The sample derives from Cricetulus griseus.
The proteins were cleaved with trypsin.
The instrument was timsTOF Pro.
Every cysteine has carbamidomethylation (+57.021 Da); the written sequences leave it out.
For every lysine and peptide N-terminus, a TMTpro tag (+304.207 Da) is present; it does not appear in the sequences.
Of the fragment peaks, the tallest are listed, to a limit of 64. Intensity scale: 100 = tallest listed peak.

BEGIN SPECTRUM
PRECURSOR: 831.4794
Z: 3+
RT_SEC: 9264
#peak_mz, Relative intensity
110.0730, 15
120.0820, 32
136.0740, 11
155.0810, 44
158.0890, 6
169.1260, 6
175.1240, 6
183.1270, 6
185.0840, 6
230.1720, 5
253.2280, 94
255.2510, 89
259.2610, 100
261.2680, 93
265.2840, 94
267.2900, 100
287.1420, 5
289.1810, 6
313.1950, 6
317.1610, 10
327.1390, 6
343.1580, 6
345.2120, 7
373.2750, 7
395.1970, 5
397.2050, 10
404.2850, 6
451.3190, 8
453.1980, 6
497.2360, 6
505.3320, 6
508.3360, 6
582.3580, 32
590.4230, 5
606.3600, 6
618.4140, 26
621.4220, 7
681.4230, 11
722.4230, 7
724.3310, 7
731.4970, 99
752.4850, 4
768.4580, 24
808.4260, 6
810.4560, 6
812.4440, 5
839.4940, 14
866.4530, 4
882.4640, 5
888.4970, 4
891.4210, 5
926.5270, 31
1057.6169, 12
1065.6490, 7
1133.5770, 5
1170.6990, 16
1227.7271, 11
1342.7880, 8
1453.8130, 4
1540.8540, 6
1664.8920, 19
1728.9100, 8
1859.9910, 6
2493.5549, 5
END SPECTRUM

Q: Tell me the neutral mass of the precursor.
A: It is 2491.416 Da, since (m/z − 1.00728) × 3 gives that value.

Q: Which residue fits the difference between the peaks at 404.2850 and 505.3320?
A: Spacing 101.0470 -> threonine (T), residue mass 101.0477.

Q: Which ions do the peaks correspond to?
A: 731.4970 = b4 | 582.3580 = y2 | 926.5270 = y6 | 618.4140 = b3 | 768.4580 = y4 | 1664.8920 = y14 | 1170.6990 = b9 | 839.4940 = y5 | 1057.6169 = b8 | 681.4230 = y3 | 1227.7271 = b10 | 397.2050 = IGPE internal | 451.3190 = y1 | 497.2360 = PGDGIG internal | 343.1580 = GDGI internal | 404.2850 = b1 | 505.3320 = b2 | 590.4230 = a3 | 1453.8130 = b12

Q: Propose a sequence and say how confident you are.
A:
1) VTLIPGDGIGPEISASVMK (firm)

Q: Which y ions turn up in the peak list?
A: y1, y2, y3, y4, y5, y6 and y14.

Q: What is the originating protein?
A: Isocitrate dehydrogenase [NAD] subunit, mitochondrial (Idh3a, A0A8C2M7Q8), residues 50 to 68 (shared; other genes: 3).

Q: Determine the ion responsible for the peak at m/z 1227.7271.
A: The ion b10 gives the peak at m/z 1227.7271; it corresponds to the first 10 residues (VTLIPGDGIG), charge 1+.